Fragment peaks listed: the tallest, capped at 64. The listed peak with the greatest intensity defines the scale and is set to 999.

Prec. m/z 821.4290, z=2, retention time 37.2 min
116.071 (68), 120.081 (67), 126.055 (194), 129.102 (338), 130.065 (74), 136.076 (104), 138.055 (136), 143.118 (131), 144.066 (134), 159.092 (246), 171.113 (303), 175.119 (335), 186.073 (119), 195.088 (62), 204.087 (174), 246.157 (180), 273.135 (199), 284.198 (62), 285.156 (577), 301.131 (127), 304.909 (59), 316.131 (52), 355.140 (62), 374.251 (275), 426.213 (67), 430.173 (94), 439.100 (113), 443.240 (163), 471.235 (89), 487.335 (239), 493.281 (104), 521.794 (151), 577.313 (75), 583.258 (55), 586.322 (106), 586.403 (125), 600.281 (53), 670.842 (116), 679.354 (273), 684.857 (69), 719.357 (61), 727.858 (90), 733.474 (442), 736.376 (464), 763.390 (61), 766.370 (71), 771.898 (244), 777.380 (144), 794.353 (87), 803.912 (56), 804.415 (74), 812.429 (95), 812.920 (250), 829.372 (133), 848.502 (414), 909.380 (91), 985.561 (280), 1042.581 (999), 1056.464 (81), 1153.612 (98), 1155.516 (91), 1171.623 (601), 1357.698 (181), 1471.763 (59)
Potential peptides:
#1 VANWEGHDFVIKAR [99%]
Modified residues: none
Precursor error: +0.7 ppm
Intensity explained: 79%
Bond coverage: 13 of 13
Protein: Uncharacterized protein (HERILL_LOCUS7955, A0A7R8UQI8)
Neutral mass: 1640.843 Da
Ions assigned:
- imm(F), 120.081
- a2, 143.118
- imm(W), 159.092
- b2, 171.113
- y1, 175.119
- int(GH), 195.088
- y2, 246.157
- int(NW-CO), 273.135
- b3, 285.156
- int(NW), 301.131
- int(WE), 316.131
- y3, 374.251
- int(NWE), 430.173
- a4, 443.240
- b4, 471.235
- y4, 487.335
- y8^2, 493.281
- y9^2, 521.794
- y10-H2O^2, 577.313
- b5-NH3, 583.258
- y10^2, 586.322
- y5, 586.403
- b5, 600.281
- y11-NH3^2, 670.842
- y11^2, 679.354
- y12-NH3^2, 727.858
- y6, 733.474
- y12^2, 736.376
- y13-NH3^2, 763.390
- y13^2, 771.898
- b7, 794.353
- precursor-H2O^2, 812.429
- precursor-NH3^2, 812.920
- y7, 848.502
- b8, 909.380
- y8, 985.561
- y9, 1042.581
- b9, 1056.464
- y10-H2O, 1153.612
- b10, 1155.516
- y10, 1171.623
- y11, 1357.698
- y12, 1471.763

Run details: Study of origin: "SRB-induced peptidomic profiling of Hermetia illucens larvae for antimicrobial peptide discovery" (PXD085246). The biological material was derived from Hermetia illucens. The sample: material: whole larvae; time: fifth-instar larvae, 24 h after challenge; treatment: untreated control; extract: 8 M urea lysate, ultrafiltration filtrate (peptides). Proteolytic digestion was not part of the sample preparation. Instrument: Q Exactive HF-X, HCD.